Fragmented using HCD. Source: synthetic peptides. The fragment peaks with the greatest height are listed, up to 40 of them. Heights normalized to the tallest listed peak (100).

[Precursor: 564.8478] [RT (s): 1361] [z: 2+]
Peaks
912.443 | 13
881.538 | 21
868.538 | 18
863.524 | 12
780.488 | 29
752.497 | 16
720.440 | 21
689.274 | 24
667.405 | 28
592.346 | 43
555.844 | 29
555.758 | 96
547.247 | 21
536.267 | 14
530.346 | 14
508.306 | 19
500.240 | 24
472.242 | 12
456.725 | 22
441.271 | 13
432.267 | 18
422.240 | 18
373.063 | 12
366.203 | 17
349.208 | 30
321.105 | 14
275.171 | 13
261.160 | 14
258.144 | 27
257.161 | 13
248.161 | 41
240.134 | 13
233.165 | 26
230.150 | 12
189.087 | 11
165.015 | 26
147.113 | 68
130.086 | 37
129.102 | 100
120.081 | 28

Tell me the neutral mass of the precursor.
Evaluating 2 × (m/z − 1.00728) gives 1127.681 Da.

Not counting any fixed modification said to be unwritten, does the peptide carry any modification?
None to report.

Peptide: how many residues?
Peptide length = 9 residues.

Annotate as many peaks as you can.
imm. F = 120.081, y1-H2O = 129.102, y1-NH3 = 130.086, y1 = 147.113, y2-H2O = 230.150, a2 = 233.165, y2 = 248.161, b4-NH3^2 = 257.161, b2 = 261.160, y3 = 349.208, b7-H2O^2 = 432.267, b7^2 = 441.271, y8^2 = 508.306, b4 = 530.346, precursor-H2O^2 = 555.844, b5 = 667.405, a6 = 752.497, b6 = 780.488, b7-H2O = 863.524, y7 = 868.538, b7 = 881.538

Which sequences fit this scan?
LFIRHITTK, probability 99%

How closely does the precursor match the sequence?
The m/z calculates to 564.8480, so the error is -0.4 ppm.

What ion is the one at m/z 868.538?
m/z 868.538 is assigned as y7, that is, the last 7 residues (IRHITTK), charge 1+.

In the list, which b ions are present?
b2, b4, b5, b6 and b7.

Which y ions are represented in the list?
y1, y2, y3, y7 and y8.